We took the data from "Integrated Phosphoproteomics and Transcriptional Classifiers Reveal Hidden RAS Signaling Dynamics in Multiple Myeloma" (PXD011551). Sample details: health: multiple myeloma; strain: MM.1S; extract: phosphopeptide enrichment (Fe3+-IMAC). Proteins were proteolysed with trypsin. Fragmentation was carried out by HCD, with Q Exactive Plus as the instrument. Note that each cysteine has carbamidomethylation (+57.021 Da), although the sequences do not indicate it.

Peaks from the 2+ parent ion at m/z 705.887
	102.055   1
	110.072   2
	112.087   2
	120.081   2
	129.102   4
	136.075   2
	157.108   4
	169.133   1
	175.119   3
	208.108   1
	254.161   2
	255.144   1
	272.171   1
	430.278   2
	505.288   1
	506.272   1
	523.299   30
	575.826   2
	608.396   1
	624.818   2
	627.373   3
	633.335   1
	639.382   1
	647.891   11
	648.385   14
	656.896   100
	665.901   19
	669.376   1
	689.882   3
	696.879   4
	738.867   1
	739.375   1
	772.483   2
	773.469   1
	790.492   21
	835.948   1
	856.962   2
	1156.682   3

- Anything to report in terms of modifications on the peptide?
  Yes. To report: phosphorylation on S7.

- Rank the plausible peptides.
  RPILQLS[Phospho]PPGPR, probability 99%

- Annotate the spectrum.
  112.087 is R-NH3 immonium, 157.108 is y1-H2O, 175.119 is y1, 254.161 is b2, 255.144 is y2-NH3, 272.171 is y2, 506.272 is y5-NH3, 523.299 is y5, 656.896 is prec-H3PO4^2+, 696.879 is prec-H2O^2+, 790.492 is b7-H3PO4, 1156.682 is y11-H3PO4